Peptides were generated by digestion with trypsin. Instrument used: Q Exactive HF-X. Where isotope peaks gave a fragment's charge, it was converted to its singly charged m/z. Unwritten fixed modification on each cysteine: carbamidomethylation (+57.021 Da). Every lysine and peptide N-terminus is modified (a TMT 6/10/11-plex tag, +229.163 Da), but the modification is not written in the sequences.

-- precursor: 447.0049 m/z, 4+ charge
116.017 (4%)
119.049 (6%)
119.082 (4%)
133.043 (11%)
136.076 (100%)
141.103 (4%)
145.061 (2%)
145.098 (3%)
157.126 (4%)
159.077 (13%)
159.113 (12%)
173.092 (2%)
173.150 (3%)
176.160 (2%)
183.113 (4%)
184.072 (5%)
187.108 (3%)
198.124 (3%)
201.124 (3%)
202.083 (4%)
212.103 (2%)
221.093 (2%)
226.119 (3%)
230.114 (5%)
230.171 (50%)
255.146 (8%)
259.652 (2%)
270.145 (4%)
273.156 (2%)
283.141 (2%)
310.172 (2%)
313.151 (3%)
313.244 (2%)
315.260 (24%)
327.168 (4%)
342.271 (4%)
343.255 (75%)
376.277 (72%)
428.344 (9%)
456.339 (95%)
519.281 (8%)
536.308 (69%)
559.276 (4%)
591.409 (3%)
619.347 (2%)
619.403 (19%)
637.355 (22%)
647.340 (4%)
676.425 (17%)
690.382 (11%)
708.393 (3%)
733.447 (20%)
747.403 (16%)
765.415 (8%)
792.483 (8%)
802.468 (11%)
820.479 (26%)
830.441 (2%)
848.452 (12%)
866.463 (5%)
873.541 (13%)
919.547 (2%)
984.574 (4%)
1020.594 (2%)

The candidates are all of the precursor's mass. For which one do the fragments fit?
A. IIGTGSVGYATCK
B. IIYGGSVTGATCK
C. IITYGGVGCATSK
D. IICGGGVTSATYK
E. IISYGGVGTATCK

The answer is B, IIYGGSVTGATCK. b and y ions with a match: 6 for A, 14 for B, 3 for C, 3 for D and 9 for E.

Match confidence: 99%
Assignments: y1 +K 376.277; y2 +C 536.308; y3 +T 637.355; y4 +A 708.393; y5 +G 765.415; y6 +T 866.463; b1 +I 343.255; b2 +I 456.339; b3 +Y 619.403; b4 +G 676.425; b5 +G 733.447; b6 +S 820.479; b7 +V 919.547; b8 +T 1020.594; y2-NH3 519.281; y3-H2O 619.347; y3-H2O^2 310.172; y4-H2O 690.382; y5-H2O 747.403; y6-H2O 848.452; b6-H2O 802.468; a1 315.260; a2 428.344; a3 591.409; a6 792.483; internal GS 145.061; internal AT-CO 145.098; internal TG 159.077; internal SV-CO 159.113; internal AT 173.092; internal VT-H2O 183.113; internal GGS-H2O 184.072; internal SV 187.108; internal VT 201.124; internal GGS 202.083; internal TGA-H2O 212.103; internal YG 221.093; internal TGA 230.114; Imm-C(cam) 133.043; Imm-Y 136.076; cleaved tag 230.171